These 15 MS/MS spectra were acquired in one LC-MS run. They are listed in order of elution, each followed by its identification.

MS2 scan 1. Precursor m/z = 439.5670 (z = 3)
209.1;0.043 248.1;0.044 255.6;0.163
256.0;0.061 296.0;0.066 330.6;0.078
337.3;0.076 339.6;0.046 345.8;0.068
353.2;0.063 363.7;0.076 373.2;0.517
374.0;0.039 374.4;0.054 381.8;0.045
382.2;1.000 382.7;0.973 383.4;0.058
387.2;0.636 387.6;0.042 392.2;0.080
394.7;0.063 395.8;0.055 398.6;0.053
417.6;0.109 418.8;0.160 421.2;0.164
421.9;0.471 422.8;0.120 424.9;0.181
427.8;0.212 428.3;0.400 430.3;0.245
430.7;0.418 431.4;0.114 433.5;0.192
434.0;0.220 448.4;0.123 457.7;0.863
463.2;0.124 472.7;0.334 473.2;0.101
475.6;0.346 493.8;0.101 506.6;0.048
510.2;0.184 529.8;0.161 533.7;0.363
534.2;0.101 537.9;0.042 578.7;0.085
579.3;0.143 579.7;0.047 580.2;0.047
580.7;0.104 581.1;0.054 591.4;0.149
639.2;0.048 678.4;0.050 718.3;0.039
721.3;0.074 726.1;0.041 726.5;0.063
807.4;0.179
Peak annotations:
373.2  y3 +PTR
510.2  y4 +H
255.6  y4 2+
639.2  y5 +E
363.7  y6 2+ +S
427.8  y7 2+ +Q
392.2  b1 +(+304.21)-S
591.4  b3 +AQ
678.4  b4 +S
807.4  b5 +E
472.7  b6 2+ +H
418.8  y7-H2O 2+
463.2  b2 or y8 2+
433.5  precursor-H2O 3+
374.0  y3 isotope
First choice: (+304.21)-SAQSEHPTR
Chance of being right: 0.99
Other candidates: none close
Protein match: Malonyl CoA-acyl carrier protein transacylase (KY5_7335, A0A291QLL4)
Residues: 5881-5889
Species: Streptomyces formicae
Observed mass: 1315.679 Da

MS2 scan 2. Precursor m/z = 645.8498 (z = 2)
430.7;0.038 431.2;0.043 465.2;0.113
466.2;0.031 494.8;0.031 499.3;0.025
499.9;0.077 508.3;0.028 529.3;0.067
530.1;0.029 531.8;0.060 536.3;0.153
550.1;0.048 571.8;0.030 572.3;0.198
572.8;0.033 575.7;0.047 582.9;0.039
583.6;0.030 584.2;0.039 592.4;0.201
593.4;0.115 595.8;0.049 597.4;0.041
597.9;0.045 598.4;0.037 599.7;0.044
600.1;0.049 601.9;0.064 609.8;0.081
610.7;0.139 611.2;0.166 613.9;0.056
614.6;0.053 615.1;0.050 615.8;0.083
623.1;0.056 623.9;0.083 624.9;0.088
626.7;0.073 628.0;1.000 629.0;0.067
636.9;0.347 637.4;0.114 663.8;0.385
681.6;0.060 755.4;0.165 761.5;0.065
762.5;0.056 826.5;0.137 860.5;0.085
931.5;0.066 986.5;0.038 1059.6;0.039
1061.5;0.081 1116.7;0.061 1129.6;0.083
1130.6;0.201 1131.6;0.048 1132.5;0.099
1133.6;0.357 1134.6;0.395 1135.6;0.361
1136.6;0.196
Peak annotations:
431.2  y5
755.4  y8 +PQV
826.5  y9 +A
465.2  b1 +(+304.21)-C(+57.02)
536.3  b2 +A
761.5  b4 +PQ
860.5  b5 +V
931.5  b6 +A
1059.6  b8 +GA
1116.7  b9 +G
508.3  a2
636.9  precursor-H2O 2+
466.2  b1 isotope
First choice: (+304.21)-C(+57.02)APQVAGAGR
Chance of being right: 0.99
Other candidates: none close
Protein match: Histidine ammonia-lyase (hutH, A0A291QF73)
Residues: 303-312
Species: Streptomyces formicae
Observed mass: 1289.685 Da

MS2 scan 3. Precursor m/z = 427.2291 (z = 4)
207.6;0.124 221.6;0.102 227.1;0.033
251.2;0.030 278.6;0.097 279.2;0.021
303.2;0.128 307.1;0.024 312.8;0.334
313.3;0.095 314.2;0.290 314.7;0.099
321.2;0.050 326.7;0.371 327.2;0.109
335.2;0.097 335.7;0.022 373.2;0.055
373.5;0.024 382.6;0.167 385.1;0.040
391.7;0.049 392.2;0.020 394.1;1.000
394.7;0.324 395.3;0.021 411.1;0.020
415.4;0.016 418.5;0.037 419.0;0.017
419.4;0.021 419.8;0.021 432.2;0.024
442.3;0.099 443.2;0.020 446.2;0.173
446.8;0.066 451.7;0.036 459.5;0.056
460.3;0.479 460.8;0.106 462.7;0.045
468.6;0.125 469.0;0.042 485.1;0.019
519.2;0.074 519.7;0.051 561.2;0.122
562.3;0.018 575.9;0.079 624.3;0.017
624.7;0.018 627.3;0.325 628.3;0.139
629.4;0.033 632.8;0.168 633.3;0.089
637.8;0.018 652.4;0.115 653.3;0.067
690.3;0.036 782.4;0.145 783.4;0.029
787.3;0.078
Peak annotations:
303.2  y2 +QR
432.2  y3 +E
561.2  y4 +E
690.3  y5 +E
787.3  y6 +P
394.1  y6 2+
575.9  y9 2+ +LLH
632.8  y10 2+ +N
442.3  b1 +(+304.21)-H
221.6  b1 2+
278.6  b2 2+ +N
335.2  b3 2+ +L
782.4  b4 +L
460.3  b5 2+ +H
468.6  b9 3+
652.4  b3-NH3
443.2  b1 isotope
562.3  y4 isotope
783.4  b4 isotope
First choice: (+304.21)-HNLLHPEEEQR
Chance of being right: 0.99
Other candidates: none close
Observed mass: 1704.887 Da

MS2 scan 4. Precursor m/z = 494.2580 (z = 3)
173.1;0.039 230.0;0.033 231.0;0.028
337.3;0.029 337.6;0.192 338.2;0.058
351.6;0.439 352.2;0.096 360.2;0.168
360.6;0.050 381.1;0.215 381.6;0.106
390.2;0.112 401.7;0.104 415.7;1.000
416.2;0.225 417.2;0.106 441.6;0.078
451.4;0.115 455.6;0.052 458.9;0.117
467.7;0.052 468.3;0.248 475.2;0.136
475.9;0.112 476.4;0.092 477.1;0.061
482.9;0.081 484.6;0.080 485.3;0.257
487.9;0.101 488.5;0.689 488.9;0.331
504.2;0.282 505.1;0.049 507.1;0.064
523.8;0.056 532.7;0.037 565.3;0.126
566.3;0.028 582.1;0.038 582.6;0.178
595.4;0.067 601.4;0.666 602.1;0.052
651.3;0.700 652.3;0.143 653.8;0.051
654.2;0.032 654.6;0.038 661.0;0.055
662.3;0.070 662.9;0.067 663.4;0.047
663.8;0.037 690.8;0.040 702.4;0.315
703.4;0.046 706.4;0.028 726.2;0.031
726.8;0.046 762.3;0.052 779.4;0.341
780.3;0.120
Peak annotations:
360.2  y3 +GQR
417.2  y4 +G
504.2  y5 +S
651.3  y6 +F
779.4  y7 +Q
390.2  y7 2+
458.9  y8 2+ +H
468.3  b1 +(+304.21)-Y
565.3  b2 +P
702.4  b3 +H
351.6  b3 2+
415.7  b4 2+ +Q
653.8  b9 2+
762.3  y7-NH3
381.1  y7-H2O 2+
488.5  precursor-H2O 3+
505.1  y5 isotope
566.3  b2 isotope
652.3  y6 isotope
703.4  b3 isotope
780.3  y7 isotope
First choice: (+304.21)-YPHQFSGGQR
Chance of being right: 0.99
Other candidates: none close
Observed mass: 1479.752 Da

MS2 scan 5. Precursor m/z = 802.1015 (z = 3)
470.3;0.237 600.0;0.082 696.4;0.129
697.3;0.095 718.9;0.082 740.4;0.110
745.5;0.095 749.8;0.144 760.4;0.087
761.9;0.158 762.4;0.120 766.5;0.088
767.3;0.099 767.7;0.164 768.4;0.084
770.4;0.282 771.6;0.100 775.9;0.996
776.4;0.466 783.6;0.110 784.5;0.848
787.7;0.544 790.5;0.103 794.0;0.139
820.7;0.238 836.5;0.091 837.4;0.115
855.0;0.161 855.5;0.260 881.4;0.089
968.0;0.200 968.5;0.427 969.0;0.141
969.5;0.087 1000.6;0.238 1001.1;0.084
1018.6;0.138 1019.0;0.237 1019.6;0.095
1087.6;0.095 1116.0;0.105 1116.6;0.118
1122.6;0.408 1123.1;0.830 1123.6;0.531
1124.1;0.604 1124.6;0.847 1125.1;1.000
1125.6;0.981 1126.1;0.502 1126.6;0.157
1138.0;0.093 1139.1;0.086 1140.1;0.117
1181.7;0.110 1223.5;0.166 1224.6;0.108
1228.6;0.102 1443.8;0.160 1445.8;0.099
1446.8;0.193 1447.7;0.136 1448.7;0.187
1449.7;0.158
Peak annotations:
470.3  y4
696.4  y6 +PE
881.4  y8 +GQ
968.5  y9 +S
1223.5  y12 +PSA
855.5  b5
1181.7  b9
718.9  b12 2+ +PSA
762.4  b13 2+ +S
855.0  b15 2+ +GQ
968.0  b17 2+ +PE
1018.6  b18 2+ +T
1116.0  b20 2+ +PP
837.4  b5-H2O
740.4  b4-H2O or y15 2+
1224.6  y12 isotope
First choice: (+304.21)-TPVRPAPSAPSASGQPETPPR
Chance of being right: 0.90
Other candidates: none close
Protein match: Putative regulatory protein (KY5_5462, A0A291QFA1)
Residues: 405-425
Species: Streptomyces formicae
Observed mass: 2403.283 Da

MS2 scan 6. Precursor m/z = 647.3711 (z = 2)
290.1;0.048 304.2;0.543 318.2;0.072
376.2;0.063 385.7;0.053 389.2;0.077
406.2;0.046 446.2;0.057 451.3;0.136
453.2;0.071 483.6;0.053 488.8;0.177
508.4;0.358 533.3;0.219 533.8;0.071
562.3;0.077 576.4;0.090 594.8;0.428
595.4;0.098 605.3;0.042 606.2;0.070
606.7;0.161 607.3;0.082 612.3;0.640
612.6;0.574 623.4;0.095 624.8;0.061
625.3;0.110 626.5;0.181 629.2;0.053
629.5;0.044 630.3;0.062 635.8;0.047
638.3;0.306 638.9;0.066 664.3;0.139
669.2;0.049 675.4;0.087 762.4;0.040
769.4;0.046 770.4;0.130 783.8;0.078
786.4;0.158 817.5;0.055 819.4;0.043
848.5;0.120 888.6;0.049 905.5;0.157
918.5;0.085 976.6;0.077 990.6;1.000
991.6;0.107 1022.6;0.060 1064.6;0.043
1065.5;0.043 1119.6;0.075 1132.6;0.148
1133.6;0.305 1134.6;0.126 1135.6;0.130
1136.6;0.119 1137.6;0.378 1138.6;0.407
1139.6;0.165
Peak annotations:
304.2  y2 +ER
817.5  y7
888.6  y8 +A
406.2  b1 +(+304.21)-T
576.4  b3 +AV
675.4  b4 +V
762.4  b5 +S
990.6  b7 +LD
1119.6  b8 +E
638.3  precursor-H2O 2+
991.6  b7 isotope
First choice: (+304.21)-TAVVSLDER
Chance of being right: 0.99
Other candidates: none close
Protein match: Cupin type-2 domain-containing protein (KY5_0703, A0A291Q1W4)
Residues: 146-154
Species: Streptomyces formicae
Observed mass: 1292.728 Da

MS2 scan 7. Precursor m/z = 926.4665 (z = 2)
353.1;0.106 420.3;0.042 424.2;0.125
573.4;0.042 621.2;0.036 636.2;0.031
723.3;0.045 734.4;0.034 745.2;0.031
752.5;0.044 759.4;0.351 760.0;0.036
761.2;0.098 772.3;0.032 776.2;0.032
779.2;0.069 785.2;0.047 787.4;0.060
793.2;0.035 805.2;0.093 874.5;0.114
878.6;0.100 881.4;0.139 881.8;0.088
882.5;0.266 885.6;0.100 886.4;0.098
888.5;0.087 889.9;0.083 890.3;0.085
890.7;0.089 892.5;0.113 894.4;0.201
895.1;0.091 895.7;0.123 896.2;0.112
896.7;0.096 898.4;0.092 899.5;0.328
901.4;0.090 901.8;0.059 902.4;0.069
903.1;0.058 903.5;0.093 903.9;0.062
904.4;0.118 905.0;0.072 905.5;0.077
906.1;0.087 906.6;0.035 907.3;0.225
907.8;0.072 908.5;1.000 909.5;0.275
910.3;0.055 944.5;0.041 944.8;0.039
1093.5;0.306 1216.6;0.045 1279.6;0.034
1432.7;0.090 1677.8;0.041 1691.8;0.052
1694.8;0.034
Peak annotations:
573.4  y5
759.4  y7 +GE
874.5  y8 +D
1216.6  y12
1432.7  y14 +SE
420.3  b1 +(+304.21)-D
636.2  b3 +SE
723.3  b4 +S
881.4  b6 +TG
1093.5  b8 +PD
1279.6  b10 +GE
1677.8  b14
First choice: (+304.21)-DSESTGPDGELATLR
Chance of being right: 0.90
Other candidates: none close
Protein match: Mini-circle protein (KY5_7687c, A0A291QMQ2)
Residues: 34-48
Species: Streptomyces formicae
Observed mass: 1850.918 Da

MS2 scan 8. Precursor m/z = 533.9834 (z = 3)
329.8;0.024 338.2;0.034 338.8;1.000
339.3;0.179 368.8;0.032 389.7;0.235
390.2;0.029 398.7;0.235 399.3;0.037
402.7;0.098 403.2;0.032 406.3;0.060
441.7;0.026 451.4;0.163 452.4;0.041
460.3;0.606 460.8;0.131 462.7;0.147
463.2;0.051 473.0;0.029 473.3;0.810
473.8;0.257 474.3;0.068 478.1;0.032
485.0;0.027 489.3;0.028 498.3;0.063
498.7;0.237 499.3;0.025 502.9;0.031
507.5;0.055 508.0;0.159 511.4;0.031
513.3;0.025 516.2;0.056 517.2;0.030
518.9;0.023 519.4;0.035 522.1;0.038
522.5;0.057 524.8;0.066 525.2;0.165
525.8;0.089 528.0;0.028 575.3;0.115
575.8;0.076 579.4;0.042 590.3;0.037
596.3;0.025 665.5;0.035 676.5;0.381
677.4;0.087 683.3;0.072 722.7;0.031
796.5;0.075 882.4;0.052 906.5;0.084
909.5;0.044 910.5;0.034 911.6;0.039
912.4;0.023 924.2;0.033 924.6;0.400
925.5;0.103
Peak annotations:
451.4  y1 +K(+304.21)
579.4  y3 +GA
676.5  y4 +P
338.8  y4 2+
402.7  y5 2+ +Q
525.2  b2 +(+304.21)-GY
596.3  b3 +A
683.3  b4 +S
796.5  b5 +L
398.7  b5 2+
924.6  b6 +Q
462.7  b6 2+
511.4  b7 2+ +P
575.3  b9 2+ +GA
389.7  b5-H2O 2+
906.5  b6-H2O
452.4  y1 isotope
677.4  y4 isotope
925.5  b6 isotope
First choice: (+304.21)-GYASLQPGAK(+304.21)
Chance of being right: 0.99
Other candidates: none close
Protein match: Secreted protein (KY5_6564, A0A291QJ30)
Residues: 110-119
Species: Streptomyces formicae
Observed mass: 1598.928 Da

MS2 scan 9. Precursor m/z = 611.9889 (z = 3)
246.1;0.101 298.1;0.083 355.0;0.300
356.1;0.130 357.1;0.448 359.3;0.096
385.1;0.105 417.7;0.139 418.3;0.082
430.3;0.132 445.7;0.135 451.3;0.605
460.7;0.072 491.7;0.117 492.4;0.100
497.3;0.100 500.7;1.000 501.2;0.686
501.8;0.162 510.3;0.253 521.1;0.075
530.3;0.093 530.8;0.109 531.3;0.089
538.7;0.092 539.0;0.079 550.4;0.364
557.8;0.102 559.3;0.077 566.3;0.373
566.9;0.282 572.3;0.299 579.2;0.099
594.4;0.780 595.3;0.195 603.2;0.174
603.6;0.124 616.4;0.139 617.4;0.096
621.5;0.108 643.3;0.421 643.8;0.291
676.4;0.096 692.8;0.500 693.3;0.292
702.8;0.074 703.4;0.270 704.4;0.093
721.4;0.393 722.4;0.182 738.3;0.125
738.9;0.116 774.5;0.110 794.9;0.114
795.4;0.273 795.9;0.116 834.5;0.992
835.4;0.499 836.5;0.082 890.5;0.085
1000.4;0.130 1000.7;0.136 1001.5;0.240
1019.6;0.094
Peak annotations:
246.1  y2 +AR
359.3  y3 +I
430.3  y4 +A
559.3  y5 +E
616.4  y6 +G
774.5  y8 +AS
1000.7  y10 +PE
500.7  y10 2+
521.1  b2 +(+304.21)-DT
721.4  b4 +AE
834.5  b5 +L
530.8  b7 2+ +PE
566.3  b8 2+ +A
702.8  b11 2+ +SGE
738.3  b12 2+ +A
794.9  b13 2+ +I
722.4  b4 isotope
835.4  b5 isotope
First choice: (+304.21)-DTAELPEASGEAIAR
Chance of being right: 0.99
Other candidates: none close
Observed mass: 1832.945 Da

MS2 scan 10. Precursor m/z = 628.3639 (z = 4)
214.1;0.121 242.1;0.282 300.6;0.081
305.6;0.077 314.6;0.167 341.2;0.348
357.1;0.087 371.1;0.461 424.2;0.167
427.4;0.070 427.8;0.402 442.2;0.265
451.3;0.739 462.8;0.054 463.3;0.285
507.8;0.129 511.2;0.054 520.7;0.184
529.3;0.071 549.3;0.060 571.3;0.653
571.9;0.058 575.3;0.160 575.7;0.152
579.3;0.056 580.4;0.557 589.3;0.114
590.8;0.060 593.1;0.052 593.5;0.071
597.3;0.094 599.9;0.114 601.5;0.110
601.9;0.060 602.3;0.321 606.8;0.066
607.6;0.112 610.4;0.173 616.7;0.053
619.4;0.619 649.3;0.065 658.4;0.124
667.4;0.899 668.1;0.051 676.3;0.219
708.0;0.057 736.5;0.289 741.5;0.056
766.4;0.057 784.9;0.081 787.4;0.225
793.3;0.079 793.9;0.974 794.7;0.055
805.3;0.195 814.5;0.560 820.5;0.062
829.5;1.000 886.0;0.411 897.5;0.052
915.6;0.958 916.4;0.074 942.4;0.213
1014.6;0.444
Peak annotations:
451.3  y1 +K(+304.21)
580.4  y2 +E
766.4  y4 +SV
599.9  y8 2+
708.0  y10 2+ +DT
736.5  y11 2+ +G
793.3  y12 2+ +N
942.4  y15 2+ +ILA
442.2  b1 +(+304.21)-H
529.3  b2 +S
314.6  b3 2+ +V
741.5  b4 +I
371.1  b4 2+
427.8  b5 2+ +L
463.3  b6 2+ +A
520.7  b7 2+ +N
610.4  b3-H2O
597.3  b9-H2O 2+
814.5  b13-H2O 2+
897.5  a6
First choice: (+304.21)-HSVILANGDTVHPVSVEK(+304.21)
Chance of being right: 0.99
Other candidates: none close
Protein match: Putative nucleotide sugar-1-phosphate transferase (KY5_7127, A0A291QL22)
Residues: 107-124
Species: Streptomyces formicae
Observed mass: 2509.426 Da

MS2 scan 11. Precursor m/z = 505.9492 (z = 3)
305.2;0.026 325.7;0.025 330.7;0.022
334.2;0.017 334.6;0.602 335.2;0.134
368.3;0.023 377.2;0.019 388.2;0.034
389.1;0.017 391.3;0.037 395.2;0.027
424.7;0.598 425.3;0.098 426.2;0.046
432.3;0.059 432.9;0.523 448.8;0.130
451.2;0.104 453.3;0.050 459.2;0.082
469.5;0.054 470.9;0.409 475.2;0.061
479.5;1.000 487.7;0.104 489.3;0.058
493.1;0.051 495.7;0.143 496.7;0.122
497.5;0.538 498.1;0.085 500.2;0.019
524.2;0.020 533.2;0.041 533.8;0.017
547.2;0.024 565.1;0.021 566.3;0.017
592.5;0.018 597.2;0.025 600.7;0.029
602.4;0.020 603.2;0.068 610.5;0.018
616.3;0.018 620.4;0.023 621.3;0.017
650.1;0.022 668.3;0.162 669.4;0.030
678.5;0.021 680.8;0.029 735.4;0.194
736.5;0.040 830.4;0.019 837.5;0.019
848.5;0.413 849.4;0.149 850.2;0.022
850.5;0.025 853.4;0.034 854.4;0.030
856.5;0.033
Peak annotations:
451.2  y1 +K(+304.21)
668.3  y3 +C(+57.02)G
334.6  y3 2+
391.3  y4 2+ +L
448.8  y5 2+ +D
620.4  b3 +(+304.21)-SLD
735.4  b4 +D
848.5  b5 +L
424.7  b5 2+
495.7  b6-H2O 2+
669.4  y3 isotope
736.5  b4 isotope
849.4  b5 isotope
First choice: (+304.21)-SLDDLC(+57.02)GK(+304.21)
Chance of being right: 0.98
Other candidates: none close
Protein match: Secreted protein (KY5_7263c, A0A291QKQ3)
Residues: 166-173
Species: Streptomyces formicae
Observed mass: 1514.826 Da

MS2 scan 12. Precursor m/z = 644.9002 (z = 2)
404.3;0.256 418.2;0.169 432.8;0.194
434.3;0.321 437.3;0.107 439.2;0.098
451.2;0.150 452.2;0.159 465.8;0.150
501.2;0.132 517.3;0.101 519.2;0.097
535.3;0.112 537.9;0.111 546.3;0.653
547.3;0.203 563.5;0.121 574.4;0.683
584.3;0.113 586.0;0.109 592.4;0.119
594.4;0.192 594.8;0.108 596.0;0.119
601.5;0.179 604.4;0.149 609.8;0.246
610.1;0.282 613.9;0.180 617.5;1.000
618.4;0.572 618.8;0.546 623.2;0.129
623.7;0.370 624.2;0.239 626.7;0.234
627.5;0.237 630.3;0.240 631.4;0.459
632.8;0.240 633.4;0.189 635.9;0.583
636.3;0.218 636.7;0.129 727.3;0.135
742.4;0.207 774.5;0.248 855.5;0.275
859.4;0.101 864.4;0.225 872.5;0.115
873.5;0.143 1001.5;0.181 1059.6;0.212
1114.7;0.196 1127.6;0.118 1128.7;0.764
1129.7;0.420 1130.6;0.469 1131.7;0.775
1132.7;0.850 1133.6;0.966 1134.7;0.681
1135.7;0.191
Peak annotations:
742.4  y7
434.3  b1 +(+304.21)-E
774.5  b4 +IVQ
873.5  b5 +V
1001.5  b7 +GA
1114.7  b8 +L
519.2  a2
855.5  y8 or b5-H2O
635.9  precursor-H2O 2+
First choice: (+304.21)-EIVQVGALR
Chance of being right: 0.90
Other candidates: none close
Protein match: Exonuclease, putative (KY5_2191, A0A291Q663)
Residues: 30-38
Species: Streptomyces formicae
Observed mass: 1287.786 Da

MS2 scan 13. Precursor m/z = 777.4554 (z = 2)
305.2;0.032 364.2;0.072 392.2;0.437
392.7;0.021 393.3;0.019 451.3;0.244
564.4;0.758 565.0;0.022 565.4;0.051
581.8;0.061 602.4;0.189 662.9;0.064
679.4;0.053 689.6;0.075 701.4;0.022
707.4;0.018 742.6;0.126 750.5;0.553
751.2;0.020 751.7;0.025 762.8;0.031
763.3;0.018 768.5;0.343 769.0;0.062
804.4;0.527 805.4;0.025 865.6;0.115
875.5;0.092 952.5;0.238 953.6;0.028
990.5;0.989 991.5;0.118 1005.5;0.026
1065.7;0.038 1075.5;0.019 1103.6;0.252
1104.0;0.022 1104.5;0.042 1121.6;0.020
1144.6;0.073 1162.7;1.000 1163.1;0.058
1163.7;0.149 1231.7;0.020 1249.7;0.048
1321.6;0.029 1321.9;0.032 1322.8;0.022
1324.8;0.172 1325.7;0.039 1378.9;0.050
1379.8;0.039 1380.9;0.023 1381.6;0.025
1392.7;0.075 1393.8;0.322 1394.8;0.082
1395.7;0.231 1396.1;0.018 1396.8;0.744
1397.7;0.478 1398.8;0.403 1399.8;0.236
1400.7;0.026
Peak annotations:
451.3  y1 +K(+304.21)
564.4  y2 +L
679.4  y3 +D
750.5  y4 +A
865.6  y5 +D
952.5  y6 +S
1065.7  y7 +L
1162.7  y8 +P
581.8  y8 2+
392.2  b1 +(+304.21)-S
602.4  b3 +PL
689.6  b4 +S
804.4  b5 +D
875.5  b6 +A
990.5  b7 +D
1103.6  b8 +L
1144.6  y8-H2O
364.2  a1
768.5  precursor-H2O 2+
805.4  b5 isotope
953.6  y6 isotope
991.5  b7 isotope
First choice: (+304.21)-SPLSDADLK(+304.21)
Chance of being right: 0.99
Other candidates: none close
Protein match: Non-specific DNA-binding protein Dps / Iron-binding ferritin-like antioxidant protein / Ferroxidase (KY5_5884, A0A291QH19)
Residues: 6-14
Species: Streptomyces formicae
Observed mass: 1552.896 Da

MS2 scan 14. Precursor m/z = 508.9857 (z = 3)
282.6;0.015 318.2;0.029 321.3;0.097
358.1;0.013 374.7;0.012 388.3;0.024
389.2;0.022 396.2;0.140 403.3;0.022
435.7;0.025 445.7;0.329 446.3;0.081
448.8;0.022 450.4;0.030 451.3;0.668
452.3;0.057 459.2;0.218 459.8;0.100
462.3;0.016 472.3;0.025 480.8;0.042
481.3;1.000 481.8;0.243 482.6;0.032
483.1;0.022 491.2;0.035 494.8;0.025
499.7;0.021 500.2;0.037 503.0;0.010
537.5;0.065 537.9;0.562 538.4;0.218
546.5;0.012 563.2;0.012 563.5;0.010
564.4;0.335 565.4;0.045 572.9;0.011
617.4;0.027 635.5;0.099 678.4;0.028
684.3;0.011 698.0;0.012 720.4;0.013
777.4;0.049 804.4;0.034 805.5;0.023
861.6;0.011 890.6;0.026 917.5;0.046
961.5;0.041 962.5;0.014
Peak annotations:
451.3  y1 +K(+304.21)
564.4  y2 +L
635.5  y3 +A
318.2  y3 2+
403.3  y5 2+ +GL
720.4  b4
777.4  b5 +G
890.6  b6 +L
445.7  b6 2+
961.5  b7 +A
481.3  b7 2+
537.9  b8 2+ +L
617.4  y3-H2O
459.8  y6-H2O 2+
472.3  b7-H2O 2+
452.3  y1 isotope
565.4  y2 isotope
962.5  b7 isotope
First choice: (+304.21)-LNGMGLALK(+304.21)
Chance of being right: 0.99
Other candidates: none close
Protein match: DNA-directed RNA polymerase subunit alpha (rpoA, A0A291QDG2)
Residues: 301-309
Species: Streptomyces formicae
Observed mass: 1523.935 Da

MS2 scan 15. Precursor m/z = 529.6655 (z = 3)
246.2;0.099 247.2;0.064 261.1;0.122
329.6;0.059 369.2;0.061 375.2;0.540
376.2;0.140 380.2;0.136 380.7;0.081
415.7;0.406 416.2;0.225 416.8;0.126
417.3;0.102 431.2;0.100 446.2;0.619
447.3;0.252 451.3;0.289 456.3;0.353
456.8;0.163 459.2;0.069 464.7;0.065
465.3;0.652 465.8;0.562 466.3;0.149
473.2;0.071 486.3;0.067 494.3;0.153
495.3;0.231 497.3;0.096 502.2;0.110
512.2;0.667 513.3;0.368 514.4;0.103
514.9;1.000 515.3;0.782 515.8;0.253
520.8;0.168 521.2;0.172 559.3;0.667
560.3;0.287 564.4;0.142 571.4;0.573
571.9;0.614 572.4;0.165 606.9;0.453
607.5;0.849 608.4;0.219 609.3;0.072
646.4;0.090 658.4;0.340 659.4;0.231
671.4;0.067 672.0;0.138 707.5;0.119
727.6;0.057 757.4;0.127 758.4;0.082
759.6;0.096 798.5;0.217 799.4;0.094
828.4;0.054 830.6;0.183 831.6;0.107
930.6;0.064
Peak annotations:
246.2  y2 +AR
375.2  y3 +E
446.2  y4 +A
559.3  y5 +I
658.4  y6 +V
329.6  y6 2+
757.4  y7 +V
828.4  y8 +A
646.4  b3 +(+304.21)-LDL
759.6  b4 +I
830.6  b5 +A
465.3  b6 2+ +V
514.9  b7 2+ +V
571.4  b8 2+ +I
606.9  b9 2+ +A
671.4  b10 2+ +E
456.3  b6-H2O 2+
376.2  y3 isotope
447.3  y4 isotope
560.3  y5 isotope
831.6  b5 isotope
First choice: (+304.21)-LDLIAVVIAEAR
Chance of being right: 0.99
Other candidates: none close
Protein match: Multi-component regulatory system-11 (KY5_1132c, A0A291Q312)
Residues: 56-67
Species: Streptomyces formicae
Observed mass: 1585.975 Da

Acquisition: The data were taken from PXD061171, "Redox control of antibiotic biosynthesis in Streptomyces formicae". The sample material stems from Streptomyces formicae. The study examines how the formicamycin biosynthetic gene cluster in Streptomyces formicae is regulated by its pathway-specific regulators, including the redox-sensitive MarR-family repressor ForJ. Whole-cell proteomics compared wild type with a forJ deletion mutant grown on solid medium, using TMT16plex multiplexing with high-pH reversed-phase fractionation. The sample: material: whole-cell biomass; medium: SFM agar; time: 5 days growth. Digest: trypsin. The peptide ions were fragmented by CID; the mass spectrometer was Orbitrap Eclipse. Fragment tolerance: 0.5 m/z.